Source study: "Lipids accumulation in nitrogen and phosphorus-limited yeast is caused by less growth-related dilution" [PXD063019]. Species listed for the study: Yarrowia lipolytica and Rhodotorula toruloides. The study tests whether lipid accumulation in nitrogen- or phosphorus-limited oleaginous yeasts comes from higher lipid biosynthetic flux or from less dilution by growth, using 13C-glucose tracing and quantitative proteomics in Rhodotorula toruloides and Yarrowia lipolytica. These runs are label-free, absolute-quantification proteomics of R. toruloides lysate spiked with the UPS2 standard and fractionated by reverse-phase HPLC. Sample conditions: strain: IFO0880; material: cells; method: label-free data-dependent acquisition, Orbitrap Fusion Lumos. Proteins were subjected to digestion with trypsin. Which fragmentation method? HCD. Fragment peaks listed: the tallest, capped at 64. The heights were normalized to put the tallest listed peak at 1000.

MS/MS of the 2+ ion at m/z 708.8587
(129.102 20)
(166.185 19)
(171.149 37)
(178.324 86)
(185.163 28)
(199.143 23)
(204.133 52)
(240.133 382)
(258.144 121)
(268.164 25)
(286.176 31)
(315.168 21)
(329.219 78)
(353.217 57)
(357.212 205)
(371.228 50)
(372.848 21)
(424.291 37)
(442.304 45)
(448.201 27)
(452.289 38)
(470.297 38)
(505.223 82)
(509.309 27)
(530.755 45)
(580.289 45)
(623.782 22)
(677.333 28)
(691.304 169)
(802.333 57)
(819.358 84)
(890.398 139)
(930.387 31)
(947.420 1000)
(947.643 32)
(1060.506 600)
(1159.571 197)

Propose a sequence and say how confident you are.
ASVVLGAQWGDEGK 99%

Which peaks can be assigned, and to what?
129.102  y1-H2O
171.149  VV-CO internal
199.143  VV internal
204.133  y2
240.133  b3-H2O
258.144  b3
268.164  SVV-H2O internal
286.176  SVV internal
315.168  y3-H2O
329.219  a4
357.212  b4
442.304  a5
448.201  y4
452.289  b5-H2O
470.297  b5
505.223  y5
509.309  b6-H2O
530.755  y10^2
580.289  y11^2
691.304  y6
802.333  y7-NH3
819.358  y7
890.398  y8
930.387  y9-NH3
947.420  y9
1060.506  y10
1159.571  y11

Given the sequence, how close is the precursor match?
Calculated m/z 708.8595 implies an error of -1.2 ppm.

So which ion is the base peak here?
The peak at m/z 947.420 is assigned to y9, which represents the last 9 residues (GAQWGDEGK), charge 1+.

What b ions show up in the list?
b3, b4 and b5.

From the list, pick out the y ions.
y2, y4, y5, y6, y7, y8, y9, y10 and y11.